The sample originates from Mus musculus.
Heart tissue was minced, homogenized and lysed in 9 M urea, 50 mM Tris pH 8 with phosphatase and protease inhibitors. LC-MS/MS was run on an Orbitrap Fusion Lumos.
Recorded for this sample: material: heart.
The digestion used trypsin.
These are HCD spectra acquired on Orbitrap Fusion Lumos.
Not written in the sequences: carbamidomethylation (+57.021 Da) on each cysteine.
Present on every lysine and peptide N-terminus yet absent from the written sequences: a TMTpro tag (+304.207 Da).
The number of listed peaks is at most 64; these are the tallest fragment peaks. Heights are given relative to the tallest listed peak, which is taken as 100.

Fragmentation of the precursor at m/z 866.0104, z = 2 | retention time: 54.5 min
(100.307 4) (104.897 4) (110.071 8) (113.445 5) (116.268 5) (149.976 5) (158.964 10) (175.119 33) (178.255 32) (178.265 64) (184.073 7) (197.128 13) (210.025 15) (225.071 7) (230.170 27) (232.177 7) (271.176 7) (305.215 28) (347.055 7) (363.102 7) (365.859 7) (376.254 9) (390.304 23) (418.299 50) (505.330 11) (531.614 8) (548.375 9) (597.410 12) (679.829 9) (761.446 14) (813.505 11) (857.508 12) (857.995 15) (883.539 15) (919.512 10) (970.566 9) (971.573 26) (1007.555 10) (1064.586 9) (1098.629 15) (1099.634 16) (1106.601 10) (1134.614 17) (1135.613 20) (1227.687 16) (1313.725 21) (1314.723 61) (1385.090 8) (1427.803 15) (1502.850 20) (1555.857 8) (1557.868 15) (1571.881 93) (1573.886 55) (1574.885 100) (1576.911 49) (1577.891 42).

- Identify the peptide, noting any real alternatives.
  LSQQSASGAPVLLR (firm)

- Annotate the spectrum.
  - y(1)+, 175.119
- y(2)-NH3+, 271.176
- cleaved tag, 305.215
- a(1)+, 390.304
- b(1)+, 418.299
- b(2)+, 505.330
- y(5)+, 597.410
- b(4)+, 761.446
- precursor-NH3++, 857.508
- y(9)+, 883.539
- b(6)+, 919.512
- y(10)+, 970.566
- y(11)+, 1098.629
- y(11)+ isotope, 1099.634
- b(9)+, 1134.614
- b(9)+ isotope, 1135.613
- y(13)+, 1313.725

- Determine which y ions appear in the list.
  y1, y5, y9, y10, y11 and y13.

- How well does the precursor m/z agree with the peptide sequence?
  theoretical_mz=866.0078; error=+3.0 ppm.

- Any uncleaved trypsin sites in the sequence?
  Missed cleavages: none.